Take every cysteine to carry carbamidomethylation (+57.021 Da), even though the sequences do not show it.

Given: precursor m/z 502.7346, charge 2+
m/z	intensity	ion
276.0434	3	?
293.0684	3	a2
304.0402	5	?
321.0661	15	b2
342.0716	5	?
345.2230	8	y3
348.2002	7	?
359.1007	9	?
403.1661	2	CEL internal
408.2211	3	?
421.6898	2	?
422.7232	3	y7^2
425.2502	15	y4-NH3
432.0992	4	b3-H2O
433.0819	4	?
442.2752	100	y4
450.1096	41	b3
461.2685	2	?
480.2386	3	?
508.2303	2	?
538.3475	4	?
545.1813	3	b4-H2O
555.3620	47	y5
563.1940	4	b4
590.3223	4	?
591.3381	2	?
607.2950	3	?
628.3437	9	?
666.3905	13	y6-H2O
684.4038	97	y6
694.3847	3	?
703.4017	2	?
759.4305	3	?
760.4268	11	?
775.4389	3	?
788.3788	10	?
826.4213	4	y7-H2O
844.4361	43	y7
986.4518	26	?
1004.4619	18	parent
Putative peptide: CCELPGLR
Confidence: firm, 99%
Bond coverage: 5 of 7
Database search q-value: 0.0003
Measured neutral mass: 1003.455 Da
Residues whose order the peaks leave open: G6-R8

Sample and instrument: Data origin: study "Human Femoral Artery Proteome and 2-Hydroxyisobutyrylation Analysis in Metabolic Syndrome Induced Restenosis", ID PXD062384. Source species: Homo sapiens. Digestion protease: trypsin. These spectra were measured on timsTOF Pro. Fragments with a clear isotope pattern were recalculated as singly charged ions.